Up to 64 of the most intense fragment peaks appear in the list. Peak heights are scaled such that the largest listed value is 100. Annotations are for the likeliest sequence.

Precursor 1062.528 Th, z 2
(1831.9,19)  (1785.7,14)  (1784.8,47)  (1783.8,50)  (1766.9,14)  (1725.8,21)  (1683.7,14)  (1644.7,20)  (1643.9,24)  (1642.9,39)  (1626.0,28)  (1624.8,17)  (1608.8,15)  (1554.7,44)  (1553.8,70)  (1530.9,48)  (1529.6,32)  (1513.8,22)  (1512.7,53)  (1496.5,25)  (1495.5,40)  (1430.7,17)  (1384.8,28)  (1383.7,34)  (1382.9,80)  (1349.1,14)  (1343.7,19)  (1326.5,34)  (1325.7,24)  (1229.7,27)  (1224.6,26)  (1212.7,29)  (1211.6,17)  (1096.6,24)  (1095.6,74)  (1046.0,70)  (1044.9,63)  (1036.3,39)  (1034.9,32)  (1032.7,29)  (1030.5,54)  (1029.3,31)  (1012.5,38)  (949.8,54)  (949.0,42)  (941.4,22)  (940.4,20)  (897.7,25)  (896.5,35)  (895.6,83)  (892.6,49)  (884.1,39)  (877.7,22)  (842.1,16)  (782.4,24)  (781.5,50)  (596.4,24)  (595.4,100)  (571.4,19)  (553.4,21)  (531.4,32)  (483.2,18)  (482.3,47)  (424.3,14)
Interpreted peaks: y4 (482.3); y5 (595.4); y7 (781.5); y8 (895.6); y10 (1095.6); y11 (1224.6); y12 (1325.7); y13 (1382.9); y15 (1553.8); y16++ (842.1); y17 (1783.8); y17++ (892.6); y18++ (949.0); b5 (571.4); b12 (1229.7); b13 (1343.7); b14 (1430.7); b16 (1642.9); y17-NH3 (1766.9); b4-H2O (424.3); b5-H2O (553.4); b10-NH3 (1012.5); b12-H2O (1211.6); b12-NH3 (1212.7); b16-H2O (1624.8); b17-H2O (1725.8); y4 iso1 (483.2); y5 iso1 (596.4); y8 iso1 (896.5); y10 iso1 (1096.6); y13 iso1 (1383.7); y15 iso1 (1554.7); b16 iso1 (1643.9); y17 iso1 (1784.8)
ID: NIITEGNGTESLNSVITSM(ox)K [near certain, 99%]
Formula: C87H150N24O35S
Calculated mass: 2123.0416 Da
Matched intensity: 57%
Bonds covered: 13 of 19
Organism: Homo sapiens

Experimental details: The biological material was derived from Homo sapiens. Enzyme: trypsin. The fragment scans are low resolution (about ±0.5 m/z).